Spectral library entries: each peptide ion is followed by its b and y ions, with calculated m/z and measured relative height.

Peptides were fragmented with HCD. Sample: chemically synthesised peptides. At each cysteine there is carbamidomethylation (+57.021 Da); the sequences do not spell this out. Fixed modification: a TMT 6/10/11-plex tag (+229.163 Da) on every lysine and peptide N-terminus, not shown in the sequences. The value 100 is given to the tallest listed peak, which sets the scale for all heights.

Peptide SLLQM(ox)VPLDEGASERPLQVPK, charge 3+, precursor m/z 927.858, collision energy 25
376.28 17 y1
430.29 17 b2
473.33 83 y2
533.85 17 y7^2
543.37 17 b3
671.43 17 b4
705.92 33 y11^2
770.44 100 y12^2
917.53 33 b6
933.02 67 y15^2
936.49 17 b15^2
982.55 17 y16^2
1155.12 33 b19^2
1242.70 33 b9

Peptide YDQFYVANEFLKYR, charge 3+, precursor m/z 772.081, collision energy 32
175.12 48 y1
338.18 17 y2
348.22 7 y3^2
393.23 30 b1
404.77 11 y4^2
478.30 99 y5^2
508.26 100 b2
542.82 10 y6^2
599.84 19 y7^2
635.36 27 y8^2
636.32 37 b3
684.90 17 y9^2
695.44 10 y3
783.39 57 b4
808.52 10 y4
839.96 12 y11^2
903.99 45 y12^2
946.45 32 b5
955.59 10 y5
961.50 21 y13^2
989.03 12 b12^2
1045.52 14 b6
1070.56 14 b13^2
1084.64 5 y6
1116.56 6 b7
1198.68 7 y7
1230.60 1 b8
1269.72 7 y8
1359.64 2 b9
1368.78 1 y9

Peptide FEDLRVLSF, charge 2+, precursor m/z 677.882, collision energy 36
166.09 8 y1
253.12 15 y2
377.24 10 b1
445.75 23 b5^2
495.28 5 b6^2
506.28 13 b2
551.83 8 b7^2
595.34 6 b8^2
621.31 100 b3
734.46 73 y6
849.48 5 y7
978.53 5 y8

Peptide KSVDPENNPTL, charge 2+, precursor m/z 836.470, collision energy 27
233.15 3 y2
330.20 36 y3
444.25 6 y4
493.31 1 b5^2
557.83 5 b6^2
587.43 4 b1
614.85 11 b7^2
671.87 100 b8^2
674.46 1 b2
720.40 16 b9^2
770.92 52 b10^2
773.53 5 b3
784.38 45 y7
888.56 66 b4
899.41 2 y8
1114.65 5 b6
1228.69 7 b7
1342.74 20 b8

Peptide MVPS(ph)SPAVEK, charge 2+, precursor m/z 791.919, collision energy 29
361.21 55 b1
376.28 24 y1
460.28 100 b2
505.32 9 y2
604.39 5 y3
675.42 2 y4
772.48 14 y5
859.51 10 y6
1123.56 5 y8
1207.56 1 b9